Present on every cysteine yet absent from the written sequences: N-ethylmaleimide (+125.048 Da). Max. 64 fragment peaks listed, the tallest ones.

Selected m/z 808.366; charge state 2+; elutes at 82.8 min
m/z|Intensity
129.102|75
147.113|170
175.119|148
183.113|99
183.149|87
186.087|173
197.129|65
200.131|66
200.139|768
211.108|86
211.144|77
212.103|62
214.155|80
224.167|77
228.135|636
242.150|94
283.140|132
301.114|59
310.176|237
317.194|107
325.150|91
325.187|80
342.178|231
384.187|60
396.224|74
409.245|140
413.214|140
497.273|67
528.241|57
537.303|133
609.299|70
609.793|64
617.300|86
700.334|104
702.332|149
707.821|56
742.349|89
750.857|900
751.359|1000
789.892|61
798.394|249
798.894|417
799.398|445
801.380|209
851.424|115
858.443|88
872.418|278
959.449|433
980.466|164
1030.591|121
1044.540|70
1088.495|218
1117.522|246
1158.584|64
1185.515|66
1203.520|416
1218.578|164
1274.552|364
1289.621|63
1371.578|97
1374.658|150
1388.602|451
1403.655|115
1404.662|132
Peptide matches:
1. NLNADESATM(+31.99)GAVYK	90%
Elemental formula: C66H106N18O27S
Calculated mass: 1614.7196 Da
Matched intensity: 47%
Bonds covered: 12 of 14
Precursor neutral mass: 1614.717 Da
Matched peaks:
  200.139 a2
  228.135 b2
  1388.602 y13
  959.449 y9
  1203.520 y11
  1274.552 y12
  872.418 y8
  310.176 y2
  342.178 b3
  1088.495 y10
  801.380 y7
  186.087 internal NA
  147.113 y1
  409.245 y3
  413.214 b4
  537.303 y5
  700.334 y6
  1371.578 y13-NH3
  325.150 b3-NH3
  211.108 b2-NH3
  129.102 y1-H2O
  1185.515 y11-H2O
  301.114 internal NAD
  528.241 b5

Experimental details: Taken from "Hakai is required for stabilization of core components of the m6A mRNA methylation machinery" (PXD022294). The sample derives from Drosophila melanogaster. Sample details: strain: S2R+; material: cells; genotype: control knockdown (lacZ dsRNA). The protease here was trypsin. Precursors were fragmented using HCD; instrument: Q Exactive Plus.